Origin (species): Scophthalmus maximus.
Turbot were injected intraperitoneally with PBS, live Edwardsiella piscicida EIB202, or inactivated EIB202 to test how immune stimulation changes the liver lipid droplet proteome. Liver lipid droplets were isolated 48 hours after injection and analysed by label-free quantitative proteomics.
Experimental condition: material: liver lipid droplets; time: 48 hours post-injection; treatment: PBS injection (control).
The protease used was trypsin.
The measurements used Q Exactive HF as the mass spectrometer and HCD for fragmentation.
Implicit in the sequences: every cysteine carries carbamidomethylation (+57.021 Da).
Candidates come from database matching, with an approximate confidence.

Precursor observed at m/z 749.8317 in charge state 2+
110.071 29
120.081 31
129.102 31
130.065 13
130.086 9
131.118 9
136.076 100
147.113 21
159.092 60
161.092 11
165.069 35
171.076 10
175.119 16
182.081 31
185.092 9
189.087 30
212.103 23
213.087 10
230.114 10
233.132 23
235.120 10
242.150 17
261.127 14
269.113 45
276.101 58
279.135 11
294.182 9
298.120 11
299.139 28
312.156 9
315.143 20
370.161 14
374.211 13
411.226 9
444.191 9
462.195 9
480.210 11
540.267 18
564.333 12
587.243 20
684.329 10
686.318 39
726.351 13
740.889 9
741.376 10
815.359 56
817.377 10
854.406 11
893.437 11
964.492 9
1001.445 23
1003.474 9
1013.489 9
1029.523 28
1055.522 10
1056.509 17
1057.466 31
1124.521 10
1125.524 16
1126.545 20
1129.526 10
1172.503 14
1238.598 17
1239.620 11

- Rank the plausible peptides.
  1) M(+15.99)QPDVVEWQTSY - secure

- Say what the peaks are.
  182.081 is y1, 269.113 is y2, 370.161 is y3, 276.101 is b2, 587.243 is b5, 686.318 is b6, 815.359 is b7, 1001.445 is b8, 480.210 is y4-H2O, 212.103 is b2-CH4SO, 312.156 is internal-PDV, 411.226 is internal-PDVV, 444.191 is internal-EWQ, 540.267 is internal-PDVVE, 136.076 is imm(Y), 159.092 is imm(W)

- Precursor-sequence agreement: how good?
  Computed m/z 749.8296, giving +2.8 ppm error.